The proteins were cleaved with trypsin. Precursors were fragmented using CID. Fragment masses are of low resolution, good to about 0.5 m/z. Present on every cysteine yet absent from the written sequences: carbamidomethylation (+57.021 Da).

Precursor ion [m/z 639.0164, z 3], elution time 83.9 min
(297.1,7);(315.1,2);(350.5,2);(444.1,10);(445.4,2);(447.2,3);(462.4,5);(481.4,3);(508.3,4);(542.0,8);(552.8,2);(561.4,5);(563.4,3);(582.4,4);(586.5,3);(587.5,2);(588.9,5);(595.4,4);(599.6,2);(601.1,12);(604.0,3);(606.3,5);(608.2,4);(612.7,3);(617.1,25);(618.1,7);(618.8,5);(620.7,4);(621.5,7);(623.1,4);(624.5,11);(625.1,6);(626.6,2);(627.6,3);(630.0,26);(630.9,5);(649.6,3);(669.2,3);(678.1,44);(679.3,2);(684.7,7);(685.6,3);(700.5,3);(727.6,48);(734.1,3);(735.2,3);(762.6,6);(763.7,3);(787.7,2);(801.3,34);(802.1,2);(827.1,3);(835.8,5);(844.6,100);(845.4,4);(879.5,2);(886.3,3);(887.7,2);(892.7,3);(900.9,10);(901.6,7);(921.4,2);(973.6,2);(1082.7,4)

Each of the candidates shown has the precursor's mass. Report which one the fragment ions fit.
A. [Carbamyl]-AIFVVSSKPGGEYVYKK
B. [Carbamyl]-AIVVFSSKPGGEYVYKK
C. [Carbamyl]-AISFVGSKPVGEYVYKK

Option C. Matching the b and y ions to the spectrum gives 7 for A, 7 for B and 18 for C.

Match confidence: fairly high, 85%
Peak assignments: 315.1 is b3; 444.1 is y7++; 462.4 is b4; 542.0 is y9++; 561.4 is b5; 601.1 is y16+++; 649.6 is y11++; 678.1 is y12++; 700.5 is y5; 727.6 is y13++; 801.3 is y14++; 844.6 is y15++; 900.9 is y16++; 1082.7 is y9